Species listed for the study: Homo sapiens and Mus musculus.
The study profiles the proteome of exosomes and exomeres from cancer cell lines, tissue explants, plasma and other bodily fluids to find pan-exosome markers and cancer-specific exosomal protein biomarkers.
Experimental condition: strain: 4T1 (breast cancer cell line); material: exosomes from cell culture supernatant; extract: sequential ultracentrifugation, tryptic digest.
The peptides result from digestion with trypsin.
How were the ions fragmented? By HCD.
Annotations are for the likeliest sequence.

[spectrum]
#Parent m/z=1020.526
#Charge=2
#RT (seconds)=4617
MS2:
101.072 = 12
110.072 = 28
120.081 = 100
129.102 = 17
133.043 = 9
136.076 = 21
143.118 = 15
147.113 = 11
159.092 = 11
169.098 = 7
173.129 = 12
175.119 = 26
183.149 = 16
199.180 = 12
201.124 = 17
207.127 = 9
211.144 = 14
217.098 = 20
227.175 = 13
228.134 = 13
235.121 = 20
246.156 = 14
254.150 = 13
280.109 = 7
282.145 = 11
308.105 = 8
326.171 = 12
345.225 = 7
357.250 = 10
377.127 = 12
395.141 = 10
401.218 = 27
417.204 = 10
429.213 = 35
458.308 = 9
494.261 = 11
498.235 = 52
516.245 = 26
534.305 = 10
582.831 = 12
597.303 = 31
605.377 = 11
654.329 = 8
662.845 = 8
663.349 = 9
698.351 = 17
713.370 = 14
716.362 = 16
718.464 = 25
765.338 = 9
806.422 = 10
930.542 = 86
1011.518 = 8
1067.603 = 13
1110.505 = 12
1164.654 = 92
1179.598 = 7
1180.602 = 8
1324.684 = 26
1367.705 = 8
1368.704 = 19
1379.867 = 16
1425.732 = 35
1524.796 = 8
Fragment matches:
* 101.072 = immonium Q
* 110.072 = immonium H
* 120.081 = immonium F
* 133.043 = immonium C(cam)
* 173.129 = VT-CO internal
* 175.119 = y1
* 201.124 = VT internal
* 235.121 = PH internal
* 246.156 = y2
* 254.150 = a3
* 282.145 = b3
* 326.171 = PDI internal
* 345.225 = y3
* 401.218 = a4
* 429.213 = b4
* 458.308 = y4
* 498.235 = b5-H2O
* 516.245 = b5
* 534.305 = y9²⁺
* 582.831 = y10²⁺
* 597.303 = b6-H2O
* 605.377 = y5
* 654.329 = y11-NH3²⁺
* 662.845 = y11²⁺
* 663.349 = y11²⁺ iso1
* 698.351 = b7-H2O
* 713.370 = y12²⁺
* 716.362 = b7
* 718.464 = y6
* 806.422 = y14²⁺
* 930.542 = y8
* 1011.518 = prec-H2O²⁺
* 1067.603 = y9
* 1110.505 = b10
* 1164.654 = y10
* 1324.684 = y11
* 1425.732 = y12
* 1524.796 = y13
Call: [Gln->pyro-Glu]-QGIFSVTC[Carbamidomethyl]PHPDIFLVAR
Assignment confidence: firm, 99%
Close rivals: none
PTMs: cyclisation to pyroglutamate on the N-terminus and carbamidomethylation on C8
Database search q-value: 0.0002